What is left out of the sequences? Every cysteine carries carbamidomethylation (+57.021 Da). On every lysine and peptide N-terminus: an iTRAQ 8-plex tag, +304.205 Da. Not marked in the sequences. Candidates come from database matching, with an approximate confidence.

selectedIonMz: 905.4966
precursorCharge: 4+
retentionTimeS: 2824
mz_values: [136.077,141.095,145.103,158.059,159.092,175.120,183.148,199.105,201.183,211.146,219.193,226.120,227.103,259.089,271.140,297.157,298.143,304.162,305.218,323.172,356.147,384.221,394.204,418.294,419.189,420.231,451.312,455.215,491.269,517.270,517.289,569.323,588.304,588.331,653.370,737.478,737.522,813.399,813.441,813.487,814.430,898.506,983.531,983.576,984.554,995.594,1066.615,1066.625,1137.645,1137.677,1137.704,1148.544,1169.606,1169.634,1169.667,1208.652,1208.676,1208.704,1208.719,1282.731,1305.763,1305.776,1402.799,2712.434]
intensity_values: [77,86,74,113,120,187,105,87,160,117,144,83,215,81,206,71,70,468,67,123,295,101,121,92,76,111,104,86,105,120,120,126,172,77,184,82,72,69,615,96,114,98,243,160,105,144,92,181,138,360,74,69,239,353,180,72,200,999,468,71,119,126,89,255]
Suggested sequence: KEEAAAPPPPQAPEEVSIWGIPLLADER
Match confidence: very strong, 99%
Calculated mass: 3617.9555 Da
Bond coverage: 14 of 27
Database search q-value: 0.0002
Order not shown by the fragments: P9-A12, P13-S17, W19-I21, P22-A25
Annotated peaks:
mz,ion
159.09,W immonium
175.12,y1
297.16,int PQA
304.16,y2
323.17,int PPQ
356.15,int PEE
419.19,y3
455.22,int PEEV
737.52,b1
813.44,y7
898.51,b12 2+
995.59,b3
1066.63,b4
1137.68,b5
1169.63,y10
1208.70,b6
1282.73,y11
1305.76,b7
1402.80,b8

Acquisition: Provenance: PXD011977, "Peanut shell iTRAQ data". Sample species: Arachis hypogaea. Sample details: run type: fraction series; material: shell; extract: high-pH reversed-phase peptide fraction; itraq channels: mixed treatment conditions. The proteins underwent trypsin digestion. The measurements were made on TripleTOF 5600.